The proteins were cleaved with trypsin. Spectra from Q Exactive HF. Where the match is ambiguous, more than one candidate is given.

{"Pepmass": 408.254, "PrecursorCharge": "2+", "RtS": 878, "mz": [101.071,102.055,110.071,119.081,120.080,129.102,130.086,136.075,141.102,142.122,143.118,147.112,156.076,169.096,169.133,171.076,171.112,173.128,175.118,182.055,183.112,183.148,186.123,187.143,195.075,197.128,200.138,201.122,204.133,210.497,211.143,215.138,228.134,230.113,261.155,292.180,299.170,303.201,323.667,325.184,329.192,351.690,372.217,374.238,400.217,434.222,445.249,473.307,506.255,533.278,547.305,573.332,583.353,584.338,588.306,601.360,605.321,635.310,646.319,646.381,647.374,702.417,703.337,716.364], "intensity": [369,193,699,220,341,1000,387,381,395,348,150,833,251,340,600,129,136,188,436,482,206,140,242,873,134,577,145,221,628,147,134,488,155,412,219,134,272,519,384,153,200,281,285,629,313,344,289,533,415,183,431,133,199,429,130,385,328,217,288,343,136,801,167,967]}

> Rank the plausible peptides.
ITQVAVGK
Confidence in the match: 99%
Could also be: none

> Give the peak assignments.
147.11 (y1), 204.13 (y2), 303.20 (y3), 374.24 (y4), 473.31 (y5), 601.36 (y6), 702.42 (y7), 215.14 (b2), 129.10 (y1-H2O), 130.09 (y1-NH3), 186.12 (y2-H2O), 584.34 (y6-NH3), 197.13 (b2-H2O), 325.18 (b3-H2O), 187.14 (a2), 228.13 (internal AVG), 299.17 (internal QVA), 400.22 (internal TQVA), 101.07 (Q immonium)

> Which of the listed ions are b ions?
b2.

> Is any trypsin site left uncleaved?
No, none.

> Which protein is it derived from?
UDP-glucose 4-epimerase (LOC116288782, A0A6P8H534, Actinia tenebrosa), residues 212 to 219.

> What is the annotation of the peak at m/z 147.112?
The identity of the m/z 147.112 peak is y1: the last residue (K), charge 1+.